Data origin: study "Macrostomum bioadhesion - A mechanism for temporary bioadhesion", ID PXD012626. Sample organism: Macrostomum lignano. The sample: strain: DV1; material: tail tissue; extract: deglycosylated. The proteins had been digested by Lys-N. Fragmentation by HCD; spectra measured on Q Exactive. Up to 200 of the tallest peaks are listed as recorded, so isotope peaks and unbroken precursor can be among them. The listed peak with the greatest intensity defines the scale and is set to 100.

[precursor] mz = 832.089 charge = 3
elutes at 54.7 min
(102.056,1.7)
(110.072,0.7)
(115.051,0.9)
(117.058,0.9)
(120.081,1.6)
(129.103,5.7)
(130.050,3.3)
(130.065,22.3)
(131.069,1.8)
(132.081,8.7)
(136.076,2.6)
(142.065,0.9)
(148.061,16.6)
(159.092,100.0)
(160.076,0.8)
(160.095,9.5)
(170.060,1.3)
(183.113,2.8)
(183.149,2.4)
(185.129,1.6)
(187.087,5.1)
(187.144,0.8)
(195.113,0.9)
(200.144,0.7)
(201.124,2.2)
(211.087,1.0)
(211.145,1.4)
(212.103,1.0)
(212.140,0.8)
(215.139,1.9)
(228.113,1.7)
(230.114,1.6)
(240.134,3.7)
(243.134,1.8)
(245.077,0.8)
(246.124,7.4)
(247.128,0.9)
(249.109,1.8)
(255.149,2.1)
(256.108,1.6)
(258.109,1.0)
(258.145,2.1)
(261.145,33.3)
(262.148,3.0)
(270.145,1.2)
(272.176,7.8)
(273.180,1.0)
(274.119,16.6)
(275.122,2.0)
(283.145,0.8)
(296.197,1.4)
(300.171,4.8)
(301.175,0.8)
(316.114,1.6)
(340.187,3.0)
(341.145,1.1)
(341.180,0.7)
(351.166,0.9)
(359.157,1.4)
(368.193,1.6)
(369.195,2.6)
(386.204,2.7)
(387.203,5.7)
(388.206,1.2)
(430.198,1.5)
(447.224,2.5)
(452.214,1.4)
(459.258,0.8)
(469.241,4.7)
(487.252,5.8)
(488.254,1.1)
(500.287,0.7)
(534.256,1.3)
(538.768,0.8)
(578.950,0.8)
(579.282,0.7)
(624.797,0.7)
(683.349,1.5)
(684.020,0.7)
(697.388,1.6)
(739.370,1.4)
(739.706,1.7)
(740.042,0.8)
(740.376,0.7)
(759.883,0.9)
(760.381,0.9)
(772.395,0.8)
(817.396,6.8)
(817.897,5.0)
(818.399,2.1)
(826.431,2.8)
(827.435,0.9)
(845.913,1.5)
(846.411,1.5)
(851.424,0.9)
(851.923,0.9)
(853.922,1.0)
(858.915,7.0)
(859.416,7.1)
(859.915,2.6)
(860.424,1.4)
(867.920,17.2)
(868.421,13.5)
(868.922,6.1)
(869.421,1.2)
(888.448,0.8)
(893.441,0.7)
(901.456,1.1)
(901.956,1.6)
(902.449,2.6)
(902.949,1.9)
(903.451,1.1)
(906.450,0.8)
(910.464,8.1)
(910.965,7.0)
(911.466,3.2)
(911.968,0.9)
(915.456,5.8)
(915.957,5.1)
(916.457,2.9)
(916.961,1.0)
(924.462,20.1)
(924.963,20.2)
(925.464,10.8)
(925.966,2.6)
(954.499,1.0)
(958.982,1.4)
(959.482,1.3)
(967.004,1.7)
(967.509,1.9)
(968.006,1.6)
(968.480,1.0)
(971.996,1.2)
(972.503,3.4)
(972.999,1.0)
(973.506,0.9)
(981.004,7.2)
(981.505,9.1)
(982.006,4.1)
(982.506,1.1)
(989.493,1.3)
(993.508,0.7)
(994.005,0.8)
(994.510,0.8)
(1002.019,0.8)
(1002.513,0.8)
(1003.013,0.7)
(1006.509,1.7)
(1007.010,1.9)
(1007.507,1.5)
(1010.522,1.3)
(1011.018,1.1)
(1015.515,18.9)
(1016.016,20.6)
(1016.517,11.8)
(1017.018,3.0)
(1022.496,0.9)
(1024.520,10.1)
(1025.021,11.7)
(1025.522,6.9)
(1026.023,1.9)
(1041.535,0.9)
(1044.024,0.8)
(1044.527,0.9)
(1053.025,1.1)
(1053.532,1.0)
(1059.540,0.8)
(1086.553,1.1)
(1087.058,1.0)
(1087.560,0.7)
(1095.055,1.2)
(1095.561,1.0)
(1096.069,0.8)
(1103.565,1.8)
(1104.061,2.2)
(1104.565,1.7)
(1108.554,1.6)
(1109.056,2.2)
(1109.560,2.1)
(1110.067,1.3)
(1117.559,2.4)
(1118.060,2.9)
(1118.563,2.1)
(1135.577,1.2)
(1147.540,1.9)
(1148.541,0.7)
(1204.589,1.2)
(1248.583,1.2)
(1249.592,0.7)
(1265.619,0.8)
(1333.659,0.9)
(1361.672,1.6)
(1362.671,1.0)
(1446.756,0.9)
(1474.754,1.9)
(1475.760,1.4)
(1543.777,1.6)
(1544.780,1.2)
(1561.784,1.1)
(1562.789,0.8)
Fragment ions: 148.061 = y1 | 261.145 = y2 | 447.224 = y3 | 534.256 = y4 | 258.145 = b2 | 386.204 = b3 | 487.252 = b4 | 697.388 = b6 | 826.431 = b7 | 989.493 = b8 | 538.768 = b9 2+ | 759.883 = b14 2+ | 817.396 = b15 2+ | 867.920 = b16 2+ | 924.462 = b17 2+ | 981.004 = b18 2+ | 1024.520 = b19 2+ | 1117.559 = b20 2+ | 130.050 = y1-H2O | 243.134 = y2-H2O | 240.134 = b2-H2O | 368.193 = b3-H2O | 469.241 = b4-H2O | 858.915 = b16-H2O 2+ | 915.456 = b17-H2O 2+ | 971.996 = b18-H2O 2+ | 1015.515 = b19-H2O 2+ | 1108.554 = b20-H2O 2+ | 459.258 = a4 | 115.051 = internal GG | 183.113 = internal IS-H2O | 183.149 = internal PI-CO | 187.144 = internal TI-CO | 201.124 = internal IS | 211.145 = internal PI | 212.103 = internal QT-H2O | 215.139 = internal TI | 230.114 = internal QT | 246.124 = internal SW-CO | 256.108 = internal SW-H2O | 258.109 = internal EQ | 272.176 = internal WL-CO | 274.119 = internal SW | 300.171 = internal WL | 340.187 = internal PIE | 341.145 = internal EQT-H2O | 359.157 = internal EQT | 369.195 = internal ISW-H2O | 387.203 = internal ISW | 500.287 = internal IISW | 102.056 = immonium E | 136.076 = immonium Y | 159.092 = immonium W | 160.095 = immonium W M+1 | 247.128 = internal SW-CO M+1 | 262.148 = y2 M+1 | 273.180 = internal WL-CO M+1 | 275.122 = internal SW M+1 | 301.175 = internal WL M+1 | 388.206 = internal ISW M+1 | 488.254 = b4 M+1 | 760.381 = b14 2+ M+1 | 817.897 = b15 2+ M+1 | 818.399 = b15 2+ M+2 | 827.435 = b7 M+1 | 859.416 = b16-H2O 2+ M+1 | 859.915 = b16-H2O 2+ M+2 | 868.421 = b16 2+ M+1 | 868.922 = b16 2+ M+2 | 869.421 = b16 2+ M+3 | 915.957 = b17-H2O 2+ M+1 | 916.457 = b17-H2O 2+ M+2 | 916.961 = b17-H2O 2+ M+3 | 924.963 = b17 2+ M+1 | 925.464 = b17 2+ M+2 | 925.966 = b17 2+ M+3 | 981.505 = b18 2+ M+1 | 982.006 = b18 2+ M+2 | 982.506 = b18 2+ M+3 | 1016.016 = b19-H2O 2+ M+1 | 1016.517 = b19-H2O 2+ M+2 | 1017.018 = b19-H2O 2+ M+3 | 1025.021 = b19 2+ M+1 | 1025.522 = b19 2+ M+2 | 1026.023 = b19 2+ M+3 | 1109.056 = b20-H2O 2+ M+1 | 1109.560 = b20-H2O 2+ M+2 | 1110.067 = b20-H2O 2+ M+3 | 1118.060 = b20 2+ M+1 | 1118.563 = b20 2+ M+2
Match: KEQTPIEYSGGRTADTIISWLE
Confidence in the match: 0.99
Modified residues: none; Elemental formula: C110H172N28O38; Calculated monoisotopic mass: 2493.2387 Da; Share of listed intensity explained: 75%; Cleavages seen: 15 of 21; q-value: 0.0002; Precursor neutral mass: 2493.245 Da